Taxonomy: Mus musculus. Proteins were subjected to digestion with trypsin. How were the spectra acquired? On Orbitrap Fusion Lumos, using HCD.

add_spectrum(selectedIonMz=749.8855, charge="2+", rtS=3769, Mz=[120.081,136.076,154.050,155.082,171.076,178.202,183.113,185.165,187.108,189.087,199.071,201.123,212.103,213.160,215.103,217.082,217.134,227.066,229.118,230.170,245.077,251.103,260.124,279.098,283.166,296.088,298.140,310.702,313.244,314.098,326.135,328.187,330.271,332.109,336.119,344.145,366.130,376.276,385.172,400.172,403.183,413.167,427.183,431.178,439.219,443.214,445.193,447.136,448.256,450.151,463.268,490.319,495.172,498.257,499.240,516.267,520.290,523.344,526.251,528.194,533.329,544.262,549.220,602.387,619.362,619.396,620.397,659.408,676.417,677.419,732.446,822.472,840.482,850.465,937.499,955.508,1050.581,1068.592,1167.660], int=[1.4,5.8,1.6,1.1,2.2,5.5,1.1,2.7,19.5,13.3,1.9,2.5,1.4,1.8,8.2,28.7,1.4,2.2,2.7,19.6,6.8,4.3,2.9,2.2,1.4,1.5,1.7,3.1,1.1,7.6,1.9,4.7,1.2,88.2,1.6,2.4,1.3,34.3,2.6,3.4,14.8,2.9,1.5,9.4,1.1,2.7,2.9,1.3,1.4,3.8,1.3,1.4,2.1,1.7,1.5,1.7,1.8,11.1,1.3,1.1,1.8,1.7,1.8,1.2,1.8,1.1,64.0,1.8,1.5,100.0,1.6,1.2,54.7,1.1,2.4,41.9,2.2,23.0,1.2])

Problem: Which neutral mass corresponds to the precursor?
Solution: 1497.756 Da, calculated as (m/z − 1.00728) × 2.

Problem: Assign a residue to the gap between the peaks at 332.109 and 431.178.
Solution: A gap of 99.069 fits valine (V), residue mass 99.068.

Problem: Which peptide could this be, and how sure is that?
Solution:
- SEDVLDYGPFK(+229.16), almost certain, 99%

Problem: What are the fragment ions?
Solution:
m/z 120.081: immonium F
m/z 136.076: immonium Y
m/z 155.082: GP internal
m/z 185.165: VL-CO internal
m/z 187.108: DV-CO internal
m/z 189.087: a2
m/z 199.071: b2-H2O
m/z 201.123: LD-CO internal
m/z 213.160: VL internal
m/z 215.103: DV internal
m/z 217.082: b2
m/z 227.066: ED-H2O internal
m/z 229.118: LD internal
m/z 230.170: tag ion
m/z 245.077: ED internal
m/z 251.103: DY-CO internal
m/z 279.098: DY internal
m/z 314.098: b3-H2O
m/z 326.135: EDV-H2O internal
m/z 328.187: DVL internal
m/z 332.109: b3
m/z 336.119: DYG internal
m/z 344.145: EDV internal
m/z 376.276: y1
m/z 403.183: a4
m/z 413.167: b4-H2O
m/z 431.178: b4
m/z 443.214: DVLD internal
m/z 516.267: a5
m/z 523.344: y2
m/z 526.251: b5-H2O
m/z 544.262: b5
m/z 602.387: y3-H2O
m/z 620.397: y3
m/z 659.408: y4-H2O
m/z 677.419: y4
m/z 840.482: y5
m/z 937.499: y6-H2O
m/z 955.508: y6
m/z 1050.581: y7-H2O
m/z 1068.592: y7
m/z 1167.660: y8

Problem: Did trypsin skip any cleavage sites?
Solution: None present.

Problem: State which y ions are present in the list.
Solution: y1, y2, y3, y4, y5, y6, y7 and y8.

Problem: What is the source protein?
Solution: Dolichyl-diphosphooligosaccharide--protein glycosyltransferase subunit 1 (Rpn1, Q91YQ5), residues 195 to 205.

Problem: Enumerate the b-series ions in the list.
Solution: b2, b3, b4 and b5.